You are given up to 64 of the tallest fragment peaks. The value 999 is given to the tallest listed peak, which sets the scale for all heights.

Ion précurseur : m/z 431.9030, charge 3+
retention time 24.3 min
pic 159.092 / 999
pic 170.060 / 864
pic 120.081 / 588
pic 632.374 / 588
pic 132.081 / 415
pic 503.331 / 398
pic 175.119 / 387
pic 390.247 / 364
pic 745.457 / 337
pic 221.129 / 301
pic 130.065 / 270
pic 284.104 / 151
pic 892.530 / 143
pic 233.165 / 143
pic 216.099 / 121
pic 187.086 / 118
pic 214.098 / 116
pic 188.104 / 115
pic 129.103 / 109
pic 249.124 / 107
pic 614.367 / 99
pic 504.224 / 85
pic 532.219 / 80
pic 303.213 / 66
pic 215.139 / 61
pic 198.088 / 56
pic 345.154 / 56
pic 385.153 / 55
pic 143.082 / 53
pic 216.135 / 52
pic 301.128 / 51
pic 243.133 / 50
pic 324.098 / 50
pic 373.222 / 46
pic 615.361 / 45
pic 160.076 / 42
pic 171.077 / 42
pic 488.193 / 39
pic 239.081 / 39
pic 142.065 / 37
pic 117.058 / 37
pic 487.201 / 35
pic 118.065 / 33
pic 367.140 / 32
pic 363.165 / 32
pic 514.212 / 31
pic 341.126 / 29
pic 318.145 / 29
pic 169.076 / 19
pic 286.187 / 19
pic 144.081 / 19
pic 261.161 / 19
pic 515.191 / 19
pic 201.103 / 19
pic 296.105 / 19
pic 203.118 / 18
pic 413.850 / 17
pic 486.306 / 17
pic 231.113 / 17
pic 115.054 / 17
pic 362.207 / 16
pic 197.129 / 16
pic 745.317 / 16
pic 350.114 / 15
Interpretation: WNTFIELSKR 0.99
PTMs: none | Elemental formula: C60H92N16O16 | Monoisotopic mass: 1292.6877 Da | Backbone bonds with an ion: 8 of 9 | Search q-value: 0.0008 | Measured neutral mass: 1292.687 Da | Order not shown by the fragments: W1-N2
Fragment matches:
120.081: immonium F
159.092: immonium W
175.119: y1+
188.104: NT-CO internal
198.088: NT-H2O internal
215.139: IE-CO internal
216.099: NT internal
216.135: SK internal
221.129: TF-CO internal
231.113: TF-H2O internal
233.165: FI-CO internal
243.133: IE internal
249.124: TF internal
261.161: FI internal
284.104: b2-NH3+
286.187: y2-NH3+
301.128: b2+
303.213: y2+
345.154: NTF-H2O internal
362.207: TFI internal
363.165: NTF internal
373.222: y3-NH3+
385.153: b3-NH3+
390.247: y3+
486.306: y4-NH3+
503.331: y4+
532.219: b4-NH3+
614.367: y5-H2O+
632.374: y5+
745.457: y6+
892.530: y7+

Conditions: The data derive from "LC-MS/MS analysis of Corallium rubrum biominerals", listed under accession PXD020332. Species of origin: Corallium rubrum. Conditions of this sample: material: sclerites; extract: insoluble organic matrix (acetic acid insoluble); setting: aquarium-cultured colonies, 18 °C seawater. Proteins were subjected to digestion with trypsin. Which instrument? Q Exactive HF.